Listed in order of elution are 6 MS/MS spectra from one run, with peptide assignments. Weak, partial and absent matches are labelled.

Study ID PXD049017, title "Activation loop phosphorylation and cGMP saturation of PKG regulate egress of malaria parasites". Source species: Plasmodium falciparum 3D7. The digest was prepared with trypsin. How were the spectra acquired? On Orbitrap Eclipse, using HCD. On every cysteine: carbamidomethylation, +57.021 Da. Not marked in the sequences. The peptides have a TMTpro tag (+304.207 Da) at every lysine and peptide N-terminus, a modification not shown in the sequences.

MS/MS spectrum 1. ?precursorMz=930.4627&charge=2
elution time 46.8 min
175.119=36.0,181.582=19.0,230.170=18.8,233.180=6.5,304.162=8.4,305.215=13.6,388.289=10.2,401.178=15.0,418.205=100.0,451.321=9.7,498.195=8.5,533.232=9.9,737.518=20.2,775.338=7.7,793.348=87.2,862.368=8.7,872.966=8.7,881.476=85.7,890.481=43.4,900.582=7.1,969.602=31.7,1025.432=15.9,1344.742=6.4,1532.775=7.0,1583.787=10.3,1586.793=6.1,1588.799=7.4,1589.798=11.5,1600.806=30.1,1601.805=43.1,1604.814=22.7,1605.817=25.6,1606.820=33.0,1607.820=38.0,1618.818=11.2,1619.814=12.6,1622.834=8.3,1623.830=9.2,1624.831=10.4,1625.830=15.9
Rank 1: KYS[Phospho]PYDNER
How sure: 99%
Close rivals: n/a
Peak identities:
418.21 y3
793.35 y6
881.48 p-H3PO4++
175.12 y1
969.60 b3-H3PO4
737.52 b1
1025.43 y8-H3PO4
401.18 y3-NH3
305.22 whole tag
533.23 y4
862.37 y7-H3PO4
304.16 y2
775.34 y6-H2O
900.58 b2
1344.74 b6-H3PO4

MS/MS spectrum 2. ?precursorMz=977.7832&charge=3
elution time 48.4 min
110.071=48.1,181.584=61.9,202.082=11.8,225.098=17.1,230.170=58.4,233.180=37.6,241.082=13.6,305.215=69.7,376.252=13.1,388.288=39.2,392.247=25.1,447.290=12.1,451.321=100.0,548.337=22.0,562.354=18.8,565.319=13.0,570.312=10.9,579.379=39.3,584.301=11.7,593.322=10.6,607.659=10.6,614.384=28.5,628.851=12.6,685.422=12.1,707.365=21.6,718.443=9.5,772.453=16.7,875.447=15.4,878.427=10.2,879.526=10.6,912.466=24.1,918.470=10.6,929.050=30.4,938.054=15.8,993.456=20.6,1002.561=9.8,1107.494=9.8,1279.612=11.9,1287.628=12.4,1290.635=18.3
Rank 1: SSNNGNDNGS[Phospho]DNKS[Phospho]SAYK
How sure: 85%
Close rivals: SSNNGNDNGS[Phospho]DNKSS[Phospho]AYK [5%]; SSNNGNDNGSDNKS[Phospho]S[Phospho]AYK [5%]
Peak identities (first sequence):
451.32 y1
305.22 whole tag
614.38 y2
392.25 b1
707.37 b4
993.46 b7
772.45 y4
685.42 y3
593.32 b3
878.43 b6
1107.49 b8

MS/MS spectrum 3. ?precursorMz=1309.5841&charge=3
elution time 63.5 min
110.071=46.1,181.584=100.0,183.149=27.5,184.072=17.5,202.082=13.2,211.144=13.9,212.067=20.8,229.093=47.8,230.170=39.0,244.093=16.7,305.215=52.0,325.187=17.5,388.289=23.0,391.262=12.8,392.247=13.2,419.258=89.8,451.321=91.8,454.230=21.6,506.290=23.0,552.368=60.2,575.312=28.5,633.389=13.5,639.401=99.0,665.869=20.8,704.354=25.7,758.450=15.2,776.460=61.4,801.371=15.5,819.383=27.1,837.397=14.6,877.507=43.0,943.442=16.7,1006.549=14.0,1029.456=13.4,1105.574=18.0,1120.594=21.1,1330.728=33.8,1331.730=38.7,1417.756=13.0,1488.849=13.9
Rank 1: NSS[Phospho]EDNNCNFSENNISNNASPINETHSTK
How sure: 65%
Close rivals: NSSEDNNCNFS[Phospho]ENNISNNASPINETHSTK [10%]; NSSEDNNCNFSENNIS[Phospho]NNASPINETHSTK [10%]; NSSEDNNCNFSENNISNNAS[Phospho]PINETHSTK [10%]
Peak identities (first sequence):
639.40 y3
451.32 y1
419.26 b1
776.46 y4
552.37 y2
305.22 whole tag
229.09 internal NN
110.07 imm H
877.51 y5
1331.73 y9 isotope
1330.73 y9
575.31 b3-H3PO4
183.15 internal PI-CO
819.38 b5-H3PO4
704.35 b4-H3PO4
506.29 b2
454.23 internal PINE
1120.59 y7
665.87 y9++
325.19 internal PIN
184.07 internal SN-H2O
244.09 internal EN
758.45 y4-H2O
1006.55 y6
211.14 internal PI
202.08 internal SN
1417.76 y10
391.26 a1

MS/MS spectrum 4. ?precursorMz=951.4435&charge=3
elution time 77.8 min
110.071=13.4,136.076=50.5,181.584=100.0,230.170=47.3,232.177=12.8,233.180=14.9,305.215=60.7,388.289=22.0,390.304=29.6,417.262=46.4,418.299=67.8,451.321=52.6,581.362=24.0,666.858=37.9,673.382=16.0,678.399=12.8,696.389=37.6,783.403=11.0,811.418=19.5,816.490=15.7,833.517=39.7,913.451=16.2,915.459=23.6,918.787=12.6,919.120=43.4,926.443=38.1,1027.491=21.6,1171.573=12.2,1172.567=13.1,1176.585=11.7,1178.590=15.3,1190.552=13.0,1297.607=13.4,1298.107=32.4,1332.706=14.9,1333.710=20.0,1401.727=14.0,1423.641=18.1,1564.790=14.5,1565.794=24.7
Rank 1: LYDDDTYYS[Phospho]PSGEEPREK
How sure: 98%
Close rivals: n/a
Peak identities:
418.30 b1
305.22 whole tag
451.32 y1
136.08 imm Y
417.26 y4++
833.52 y4
926.44 b5
666.86 y9++
696.39 b3
390.30 a1
1565.79 y11-H3PO4 isotope
581.36 b2
1027.49 b6
1333.71 y9 isotope
811.42 b4
816.49 y4-NH3
1332.71 y9
1564.79 y11-H3PO4
1401.73 y10-H3PO4
1190.55 b7
918.79 p-H3PO4+++

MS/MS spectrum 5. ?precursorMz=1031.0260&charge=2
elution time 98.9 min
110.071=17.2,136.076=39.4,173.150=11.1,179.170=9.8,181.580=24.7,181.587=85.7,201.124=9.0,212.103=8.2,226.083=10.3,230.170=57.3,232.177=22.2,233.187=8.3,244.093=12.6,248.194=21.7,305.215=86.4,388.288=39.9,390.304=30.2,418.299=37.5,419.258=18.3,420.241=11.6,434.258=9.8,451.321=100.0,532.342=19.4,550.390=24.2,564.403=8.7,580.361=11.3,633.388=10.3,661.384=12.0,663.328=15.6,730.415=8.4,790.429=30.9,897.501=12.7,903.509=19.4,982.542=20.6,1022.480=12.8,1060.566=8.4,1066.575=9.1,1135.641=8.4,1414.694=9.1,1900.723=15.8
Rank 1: INEELYYS[Phospho]DVK
How sure: 99%
Close rivals: n/a
Peak identities:
451.32 y1
305.22 whole tag
136.08 imm Y
418.30 b1
790.43 b4
390.30 a1
550.39 y2
532.34 b2
903.51 b5
897.50 y5-H3PO4
661.38 b3
633.39 a3
1066.58 b6
1060.57 y6-H3PO4

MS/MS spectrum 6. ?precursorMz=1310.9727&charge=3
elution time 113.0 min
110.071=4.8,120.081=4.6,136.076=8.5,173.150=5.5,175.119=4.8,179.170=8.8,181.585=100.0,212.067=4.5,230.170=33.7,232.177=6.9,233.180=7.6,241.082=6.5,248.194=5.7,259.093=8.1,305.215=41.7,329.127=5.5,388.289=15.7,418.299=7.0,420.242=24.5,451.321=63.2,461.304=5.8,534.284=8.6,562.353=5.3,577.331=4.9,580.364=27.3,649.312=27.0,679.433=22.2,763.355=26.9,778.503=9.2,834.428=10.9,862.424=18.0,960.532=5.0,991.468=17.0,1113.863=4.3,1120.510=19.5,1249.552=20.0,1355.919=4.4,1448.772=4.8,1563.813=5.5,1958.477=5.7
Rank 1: DNDNVEEEPACFLKDTT[Phospho]DEELVVEK
How sure: 65%
Close rivals: DNDNVEEEPACFLKDT[Phospho]TDEELVVEK [35%]
Peak identities (first sequence):
451.32 y1
305.22 whole tag
580.36 y2
649.31 b3
763.36 b4
420.24 b1
679.43 y3
1249.55 b8
1120.51 b7
862.42 b5
991.47 b6
834.43 a5
778.50 y4
534.28 b2
259.09 internal EE
241.08 internal EE-H2O
1563.81 y11-H3PO4
329.13 internal PAC
562.35 y2-H2O
1448.77 y10-H3PO4
120.08 imm F